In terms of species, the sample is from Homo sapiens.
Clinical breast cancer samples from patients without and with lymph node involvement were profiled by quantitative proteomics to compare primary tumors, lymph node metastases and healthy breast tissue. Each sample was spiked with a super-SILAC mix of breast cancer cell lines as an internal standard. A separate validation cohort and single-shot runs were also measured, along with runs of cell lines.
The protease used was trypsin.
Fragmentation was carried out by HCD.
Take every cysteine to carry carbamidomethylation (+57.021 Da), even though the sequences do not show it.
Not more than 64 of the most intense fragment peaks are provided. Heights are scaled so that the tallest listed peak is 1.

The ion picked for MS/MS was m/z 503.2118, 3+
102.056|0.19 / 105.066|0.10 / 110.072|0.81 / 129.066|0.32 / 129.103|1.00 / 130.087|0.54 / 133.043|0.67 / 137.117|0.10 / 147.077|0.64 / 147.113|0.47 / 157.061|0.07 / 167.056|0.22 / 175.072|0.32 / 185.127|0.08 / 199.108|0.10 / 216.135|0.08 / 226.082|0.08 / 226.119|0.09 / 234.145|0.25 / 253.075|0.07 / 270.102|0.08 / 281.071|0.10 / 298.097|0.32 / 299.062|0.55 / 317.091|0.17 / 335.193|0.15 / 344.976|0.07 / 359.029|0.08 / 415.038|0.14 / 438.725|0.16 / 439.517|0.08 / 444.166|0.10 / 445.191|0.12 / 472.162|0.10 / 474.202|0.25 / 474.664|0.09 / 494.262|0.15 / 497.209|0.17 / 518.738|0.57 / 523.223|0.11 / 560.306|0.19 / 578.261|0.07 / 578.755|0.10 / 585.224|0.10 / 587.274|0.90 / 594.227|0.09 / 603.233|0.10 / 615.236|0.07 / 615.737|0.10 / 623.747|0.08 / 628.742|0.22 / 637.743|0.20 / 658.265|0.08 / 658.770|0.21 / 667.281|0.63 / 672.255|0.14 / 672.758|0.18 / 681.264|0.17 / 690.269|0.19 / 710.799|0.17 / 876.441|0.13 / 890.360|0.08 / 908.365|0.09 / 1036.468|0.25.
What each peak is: y1+ +K at 147.11 | y2+ +S at 234.15 | y3+ +T at 335.19 | y5+ +PQ at 560.31 | y7+ +CR at 876.44 | y7++ at 438.73 | y8+ +C at 1036.47 | y8++ at 518.74 | y9++ +H at 587.27 | y10++ +C at 667.28 | y10+++ at 445.19 | y11++ +S at 710.80 | y11+++ at 474.20 | b2+ +SS at 175.07 | b4+ +CH at 472.16 | b7++ +CCR at 474.66 | b10++ +PQT at 637.74 | b11++ +S at 681.26 | y1-H2O+ at 129.10 | y1-NH3+ at 130.09 | y2-H2O+ at 216.14 | y9-H2O++ at 578.26 | y9-NH3++ at 578.76 | y10-NH3++ at 658.77 | b2-H2O+ at 157.06 | b3-H2O+ at 317.09 | b10-H2O++ at 628.74 | b11-H2O++ at 672.26 | b11-NH3++ at 672.76 | a2+ at 147.08 | a4+ at 444.17 | p-H2O+++ at 497.21 | internal PQ at 226.12 | internal CH-CO at 270.10 | internal CH at 298.10 | H immonium at 110.07 | C(cam) immonium at 133.04
First choice: SSCHCCRPQTSK, near certain, 99%
Mods: only the fixed ones
Molecular formula: C56H94N22O21S3
Theoretical neutral mass: 1506.6126 Da
Precursor error: +0.6 ppm
Bonds covered: 9 of 11
From protein: Norrin (NDP, Q00604)
Position in protein: 91-102
Measured neutral mass: 1506.614 Da